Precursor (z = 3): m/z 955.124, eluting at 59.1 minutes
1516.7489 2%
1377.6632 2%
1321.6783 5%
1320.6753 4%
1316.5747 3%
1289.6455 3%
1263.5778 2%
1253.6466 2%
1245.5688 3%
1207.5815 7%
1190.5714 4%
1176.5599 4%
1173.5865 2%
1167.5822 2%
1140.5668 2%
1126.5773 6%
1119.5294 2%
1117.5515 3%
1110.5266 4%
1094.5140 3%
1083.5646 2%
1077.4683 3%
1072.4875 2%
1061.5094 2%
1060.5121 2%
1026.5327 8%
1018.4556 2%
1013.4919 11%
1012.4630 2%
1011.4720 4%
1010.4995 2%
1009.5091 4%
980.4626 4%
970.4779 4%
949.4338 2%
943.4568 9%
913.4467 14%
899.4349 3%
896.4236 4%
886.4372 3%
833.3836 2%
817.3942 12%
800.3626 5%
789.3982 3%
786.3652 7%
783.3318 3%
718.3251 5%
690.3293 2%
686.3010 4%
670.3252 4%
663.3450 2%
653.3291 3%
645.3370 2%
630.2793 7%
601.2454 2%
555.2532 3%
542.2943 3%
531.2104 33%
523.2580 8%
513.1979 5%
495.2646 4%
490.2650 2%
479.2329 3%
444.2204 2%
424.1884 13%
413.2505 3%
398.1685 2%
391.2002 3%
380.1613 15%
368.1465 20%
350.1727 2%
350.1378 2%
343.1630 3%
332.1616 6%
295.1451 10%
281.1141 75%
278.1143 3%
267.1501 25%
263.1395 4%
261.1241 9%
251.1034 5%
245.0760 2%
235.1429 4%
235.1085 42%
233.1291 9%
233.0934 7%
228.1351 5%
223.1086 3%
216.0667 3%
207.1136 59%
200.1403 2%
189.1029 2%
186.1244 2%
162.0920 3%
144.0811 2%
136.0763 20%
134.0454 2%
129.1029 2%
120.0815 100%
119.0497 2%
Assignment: FFPYYVYNIIGGLDEEGKGAVYSFD - near certain
Modified residues: none | Theoretical neutral mass: 2862.3429 Da | Protein: Proteasome subunit beta type-1 (PSMB1, P20618) | Taxon: Homo sapiens | Neutral mass: 2862.350 Da | Residues whose order the peaks leave open: P3-Y4, G11-L13, D14-E15, K18-A20
Identified fragments:
- 120.08: Imm-F
- 134.05: y1
- 136.08: Imm-Y
- 186.12: GK internal
- 200.14: NI-CO internal
- 207.11: SF-CO internal
- 223.11: YS-CO internal
- 228.14: NI internal
- 233.09: YS-H2O internal
- 233.13: PY-CO internal
- 235.11: SF internal
- 235.14: YV-CO internal
- 245.08: DE internal
- 251.10: YS internal
- 261.12: PY internal
- 263.14: YV internal
- 267.15: a2
- 278.11: YN internal
- 281.11: y2
- 295.15: b2
- 332.16: VYS-H2O internal
- 343.16: GGLD internal
- 350.14: y3-H2O
- 350.17: VYS internal
- 368.15: y3
- 391.20: YNI internal
- 424.19: PYY internal
- 490.27: VYNI internal
- 513.20: y4-H2O
- 523.26: PYYV internal
- 531.21: y4
- 555.25: b4
- 630.28: y5
- 690.33: a5
- 718.33: b5
- 789.40: a6
- 800.36: PYYVYN internal
- 817.39: b6
- 886.44: y8
- 943.46: y9
- 949.43: precursor-NH3^3+
- 980.46: b7
- 1072.49: y10
- 1077.47: b8-NH3
- 1094.51: b8
- 1117.55: b20^2+
- 1190.57: b9-NH3
- 1207.58: b9
- 1316.57: y12
- 1320.68: b10
- 1321.68: b10 M+1

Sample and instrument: Material from Homo sapiens was analysed. Tandem mass spectra were obtained by HCD.